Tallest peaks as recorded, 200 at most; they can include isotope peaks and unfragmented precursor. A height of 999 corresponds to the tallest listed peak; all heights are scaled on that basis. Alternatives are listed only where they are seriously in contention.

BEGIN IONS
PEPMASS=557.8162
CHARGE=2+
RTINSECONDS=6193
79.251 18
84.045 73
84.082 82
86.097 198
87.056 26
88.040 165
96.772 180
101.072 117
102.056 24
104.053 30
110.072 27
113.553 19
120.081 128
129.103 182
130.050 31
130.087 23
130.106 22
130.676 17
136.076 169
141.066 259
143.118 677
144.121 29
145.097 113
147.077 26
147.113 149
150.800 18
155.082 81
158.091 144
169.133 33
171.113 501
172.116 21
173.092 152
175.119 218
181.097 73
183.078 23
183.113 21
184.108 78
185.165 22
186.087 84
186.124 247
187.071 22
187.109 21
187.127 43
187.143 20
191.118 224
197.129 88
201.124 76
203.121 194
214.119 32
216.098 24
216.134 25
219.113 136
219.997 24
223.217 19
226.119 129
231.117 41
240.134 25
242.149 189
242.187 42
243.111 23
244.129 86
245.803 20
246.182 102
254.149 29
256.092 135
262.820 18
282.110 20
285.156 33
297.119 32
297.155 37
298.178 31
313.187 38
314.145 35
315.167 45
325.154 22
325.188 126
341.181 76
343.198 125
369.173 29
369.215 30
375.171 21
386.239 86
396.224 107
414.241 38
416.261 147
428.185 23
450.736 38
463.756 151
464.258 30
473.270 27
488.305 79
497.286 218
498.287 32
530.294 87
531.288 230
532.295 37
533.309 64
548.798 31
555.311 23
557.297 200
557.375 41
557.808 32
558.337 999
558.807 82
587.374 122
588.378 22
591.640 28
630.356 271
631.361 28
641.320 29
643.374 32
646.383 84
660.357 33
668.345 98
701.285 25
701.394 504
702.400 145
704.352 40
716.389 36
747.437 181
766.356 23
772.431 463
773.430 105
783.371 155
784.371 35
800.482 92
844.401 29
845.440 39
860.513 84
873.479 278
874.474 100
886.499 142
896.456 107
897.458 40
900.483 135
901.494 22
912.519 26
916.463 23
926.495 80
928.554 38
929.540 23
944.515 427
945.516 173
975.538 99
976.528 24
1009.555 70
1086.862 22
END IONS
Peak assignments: 175.119 is y1; 416.261 is y3; 531.288 is y4; 630.356 is y5; 701.394 is y6; 772.431 is y7; 873.479 is y8; 944.515 is y9; 171.113 is b2; 242.149 is b3; 343.198 is b4; 158.091 is y1-17; 463.756 is y9-18^2+; 325.188 is b4-18; 396.224 is b5-18; 143.118 is a2; 145.097 is int(AT-28); 155.082 is int(AT-18); 173.092 is int(AT); 226.119 is int(ATA-18); 244.129 is int(ATA); 315.167 is int(ATAA); 84.045 is imm Q-17; 86.097 is imm L/I; 88.040 is imm D; 101.072 is imm Q; 144.121 is a2 M+1; 172.116 is b2 M+1; 464.258 is y9-18^2+ M+1; 532.295 is y4 M+1; 631.361 is y5 M+1; 702.400 is y6 M+1; 773.430 is y7 M+1; 945.516 is y9 M+1
Candidate peptides:
1. AVATAAVDQIR	very strong
Formula: C47H83N15O16
Precursor mass error: +3.2 ppm
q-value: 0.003
Measured neutral mass: 1113.618 Da
Termini: one end was not made by the enzyme
Residues whose order the peaks leave open: A1-V2, Q9-I10

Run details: Proteolysis was carried out with trypsin. Spectra were acquired by HCD fragmentation; the instrument was Q Exactive.